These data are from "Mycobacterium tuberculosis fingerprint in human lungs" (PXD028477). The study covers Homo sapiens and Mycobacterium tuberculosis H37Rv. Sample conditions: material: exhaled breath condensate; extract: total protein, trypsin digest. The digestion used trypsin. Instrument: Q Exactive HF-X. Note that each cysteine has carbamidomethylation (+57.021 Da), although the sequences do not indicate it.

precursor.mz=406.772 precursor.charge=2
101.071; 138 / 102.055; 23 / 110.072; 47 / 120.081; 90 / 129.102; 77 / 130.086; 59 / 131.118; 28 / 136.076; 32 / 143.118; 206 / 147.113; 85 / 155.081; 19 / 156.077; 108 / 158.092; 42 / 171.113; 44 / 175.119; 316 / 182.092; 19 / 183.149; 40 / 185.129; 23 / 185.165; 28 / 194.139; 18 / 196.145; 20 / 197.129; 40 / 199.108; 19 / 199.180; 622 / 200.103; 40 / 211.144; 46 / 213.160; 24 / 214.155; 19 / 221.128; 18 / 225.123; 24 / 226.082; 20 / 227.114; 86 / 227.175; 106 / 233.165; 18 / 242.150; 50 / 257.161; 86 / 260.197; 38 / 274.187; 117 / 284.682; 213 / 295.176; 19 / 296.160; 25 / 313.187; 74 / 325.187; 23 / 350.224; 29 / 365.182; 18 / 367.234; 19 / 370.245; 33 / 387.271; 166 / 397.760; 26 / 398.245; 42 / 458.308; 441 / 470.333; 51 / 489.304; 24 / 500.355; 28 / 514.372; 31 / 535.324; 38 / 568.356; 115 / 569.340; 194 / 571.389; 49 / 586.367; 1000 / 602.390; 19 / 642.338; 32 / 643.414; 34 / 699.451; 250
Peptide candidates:
  LLQALVR (high)
PTMs: none
Chemical formula: C37H69N11O9
Monoisotopic mass: 811.5280 Da
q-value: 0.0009
Precursor neutral mass: 811.529 Da
Termini: one end was not made by the enzyme
Ion assignments: 586.367 -> y_5, 199.180 -> a_2, 458.308 -> y_4, 175.119 -> y_1, 699.451 -> y_6, 569.340 -> y_5-17, 387.271 -> y_3, 101.071 -> imm. Q, 274.187 -> y_2, 227.175 -> b_2, 257.161 -> y_2-17, 313.187 -> internal LQA, 242.150 -> internal LQ, 158.092 -> y_1-17, 200.103 -> internal QA, 370.245 -> y_3-17, 185.165 -> internal LV-28, 213.160 -> internal LV, 185.129 -> internal AL, 214.155 -> internal LQ-28